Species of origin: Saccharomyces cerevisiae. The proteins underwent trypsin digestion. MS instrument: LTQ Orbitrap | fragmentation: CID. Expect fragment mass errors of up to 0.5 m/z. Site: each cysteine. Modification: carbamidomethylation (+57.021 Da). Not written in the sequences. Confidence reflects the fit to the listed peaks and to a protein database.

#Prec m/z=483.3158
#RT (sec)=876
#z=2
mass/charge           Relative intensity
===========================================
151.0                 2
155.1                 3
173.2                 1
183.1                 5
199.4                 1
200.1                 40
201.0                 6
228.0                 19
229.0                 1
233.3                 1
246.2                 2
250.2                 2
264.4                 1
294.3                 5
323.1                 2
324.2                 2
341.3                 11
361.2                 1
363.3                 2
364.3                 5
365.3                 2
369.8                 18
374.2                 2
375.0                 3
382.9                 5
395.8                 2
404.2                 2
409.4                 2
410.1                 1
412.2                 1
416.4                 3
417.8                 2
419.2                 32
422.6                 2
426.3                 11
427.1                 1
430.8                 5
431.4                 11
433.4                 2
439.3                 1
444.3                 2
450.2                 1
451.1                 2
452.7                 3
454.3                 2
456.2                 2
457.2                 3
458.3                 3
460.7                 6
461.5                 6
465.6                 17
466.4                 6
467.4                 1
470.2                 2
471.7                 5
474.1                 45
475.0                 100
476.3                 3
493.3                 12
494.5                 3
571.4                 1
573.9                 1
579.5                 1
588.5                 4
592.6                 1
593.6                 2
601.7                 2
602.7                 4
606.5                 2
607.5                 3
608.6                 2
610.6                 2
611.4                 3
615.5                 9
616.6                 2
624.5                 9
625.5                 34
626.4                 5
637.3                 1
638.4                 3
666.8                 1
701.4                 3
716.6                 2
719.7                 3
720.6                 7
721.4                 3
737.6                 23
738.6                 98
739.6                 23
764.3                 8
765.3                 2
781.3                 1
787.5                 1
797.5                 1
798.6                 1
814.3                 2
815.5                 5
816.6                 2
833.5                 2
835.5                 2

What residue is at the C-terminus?
Lysine, K.

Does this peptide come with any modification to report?
Yes. Modification list: a SILAC label on K4 and a SILAC label on K8.

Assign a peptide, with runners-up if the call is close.
NIIK[Label:2H(4)]ENVK[Label:2H(4)]
Match confidence: high, 99%

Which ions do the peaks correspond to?
- y2+, 250.2
- y3+, 364.3
- y4+, 493.3
- y5+, 625.5
- y6+, 738.6
- y6++, 369.8
- y7++, 426.3
- b2+, 228.0
- b3+, 341.3
- b6+, 716.6
- b7+, 815.5
- y5-H2O+, 607.5
- y6-H2O+, 720.6
- a2+, 200.1
- parent-H2O++, 474.1
- y3+ isotope, 365.3
- y4+ isotope, 494.5
- y5+ isotope, 626.4
- y6+ isotope, 739.6
- b7+ isotope, 816.6

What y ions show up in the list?
y2, y3, y4, y5, y6 and y7.

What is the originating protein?
Fatty acid synthase subunit beta (FAS1, P07149), residues 1995 to 2002.

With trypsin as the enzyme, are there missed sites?
Missed cleavages: none.